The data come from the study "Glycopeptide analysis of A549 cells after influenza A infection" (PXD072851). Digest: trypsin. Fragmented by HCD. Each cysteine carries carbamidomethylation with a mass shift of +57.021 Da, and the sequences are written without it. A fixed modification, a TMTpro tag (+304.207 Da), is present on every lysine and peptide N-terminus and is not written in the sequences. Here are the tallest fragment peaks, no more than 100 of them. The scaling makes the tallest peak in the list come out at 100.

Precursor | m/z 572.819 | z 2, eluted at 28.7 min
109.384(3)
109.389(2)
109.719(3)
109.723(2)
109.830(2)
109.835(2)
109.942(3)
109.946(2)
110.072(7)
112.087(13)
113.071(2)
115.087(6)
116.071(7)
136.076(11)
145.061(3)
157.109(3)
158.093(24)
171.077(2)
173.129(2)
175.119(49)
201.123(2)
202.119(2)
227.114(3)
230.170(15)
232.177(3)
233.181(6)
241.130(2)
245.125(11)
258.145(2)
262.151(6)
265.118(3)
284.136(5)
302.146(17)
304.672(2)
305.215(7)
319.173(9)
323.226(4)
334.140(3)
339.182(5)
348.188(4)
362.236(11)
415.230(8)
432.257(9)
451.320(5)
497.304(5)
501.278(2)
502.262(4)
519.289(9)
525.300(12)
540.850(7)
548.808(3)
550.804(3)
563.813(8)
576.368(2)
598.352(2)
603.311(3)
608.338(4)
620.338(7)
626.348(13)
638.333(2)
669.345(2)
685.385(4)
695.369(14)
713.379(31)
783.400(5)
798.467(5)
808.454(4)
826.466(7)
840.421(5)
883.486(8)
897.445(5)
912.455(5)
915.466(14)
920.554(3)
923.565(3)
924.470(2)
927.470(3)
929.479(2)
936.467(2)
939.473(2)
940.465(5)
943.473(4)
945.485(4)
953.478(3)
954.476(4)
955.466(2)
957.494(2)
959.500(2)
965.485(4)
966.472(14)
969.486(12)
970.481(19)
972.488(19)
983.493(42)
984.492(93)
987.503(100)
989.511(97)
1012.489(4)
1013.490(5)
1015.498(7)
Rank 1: GYTSLGSR
How sure: near certain, 99%
Mods: only the fixed ones; Intensity explained: 34%; Bond coverage: 7 of 7; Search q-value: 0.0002; Taxon: Homo sapiens
Matched peaks:
ion	m/z
y_1	175.119
y_2	262.151
y_3	319.173
y_4	432.257
y_5	519.289
y_6	620.338
y_7	783.400
b_1	362.236
b_2	525.300
b_3	626.348
b_4	713.379
b_5	826.466
b_6	883.486
y_1-H2O	157.109
y_1-NH3	158.093
y_2-NH3	245.125
y_3-NH3	302.146
y_4-NH3	415.230
y_5-H2O	501.278
y_5-NH3	502.262
y_6-NH3	603.311
b_3-H2O	608.338
b_4-H2O	695.369
b_5-H2O	808.454
a_2	497.304
a_3	598.352
a_4	685.385
a_5	798.467
parent-H2O²⁺	563.813
internal SLG	258.145
immonium R-NH3	112.087
immonium Y	136.076
intact tag	305.215